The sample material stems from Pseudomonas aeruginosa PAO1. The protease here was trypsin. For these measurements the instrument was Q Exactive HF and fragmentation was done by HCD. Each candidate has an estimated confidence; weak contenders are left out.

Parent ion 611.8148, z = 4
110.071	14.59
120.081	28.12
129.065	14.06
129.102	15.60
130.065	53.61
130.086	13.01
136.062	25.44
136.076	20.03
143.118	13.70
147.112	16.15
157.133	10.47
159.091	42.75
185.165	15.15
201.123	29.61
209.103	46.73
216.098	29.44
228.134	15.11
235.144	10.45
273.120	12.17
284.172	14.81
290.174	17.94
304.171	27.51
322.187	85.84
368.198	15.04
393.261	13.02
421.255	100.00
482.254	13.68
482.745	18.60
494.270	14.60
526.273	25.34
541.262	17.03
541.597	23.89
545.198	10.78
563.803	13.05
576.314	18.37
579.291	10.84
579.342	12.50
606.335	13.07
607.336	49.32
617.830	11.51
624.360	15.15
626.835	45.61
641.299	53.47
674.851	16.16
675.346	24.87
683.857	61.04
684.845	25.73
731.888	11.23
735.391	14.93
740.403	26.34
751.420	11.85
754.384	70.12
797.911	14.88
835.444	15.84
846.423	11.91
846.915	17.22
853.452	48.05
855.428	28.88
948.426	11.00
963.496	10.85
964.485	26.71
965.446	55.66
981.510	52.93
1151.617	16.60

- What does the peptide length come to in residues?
  Number of residues: 21.

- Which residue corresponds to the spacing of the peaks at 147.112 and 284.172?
  The spacing comes out at 137.060. That corresponds to histidine (H), residue mass 137.059.

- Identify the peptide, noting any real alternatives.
  AHLVWQDDLNTGIQVIDNQHK
Estimated confidence: very strong

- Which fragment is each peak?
  421.26 [b4], 322.19 [b3], 754.38 [y6], 683.86 [y12^2+], 965.45 [b8], 641.30 [y5], 981.51 [y8], 607.34 [b5], 853.45 [y7], 209.10 [b2], 626.84 [y11^2+], 159.09 [imm(W)], 216.10 [internal-NT], 855.43 [y15^2+], 304.17 [b5^2+], 964.49 [y8-NH3], 740.40 [y13^2+], 526.27 [y4], 482.75 [y8-NH3^2+], 576.31 [y10^2+], 846.92 [y15-NH3^2+], 1151.62 [y10], 674.85 [y12-H2O^2+], 147.11 [y1], 835.44 [y7-H2O], 129.10 [y1-H2O], 228.13 [internal-LN], 368.20 [b6^2+], 735.39 [b6], 797.91 [y14^2+], 284.17 [y2], 110.07 [imm(H)], 482.25 [y8-H2O^2+], 393.26 [a4], 130.09 [y1-NH3], 579.34 [a5], 273.12 [internal-NTG], 846.42 [y15-H2O^2+], 617.83 [y11-H2O^2+], 731.89 [y13-NH3^2+], 948.43 [b8-NH3], 963.50 [y8-H2O], 545.20 [internal-WQDD]

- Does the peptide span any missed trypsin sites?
  Zero.

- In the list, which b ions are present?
  b2, b3, b4, b5, b6 and b8.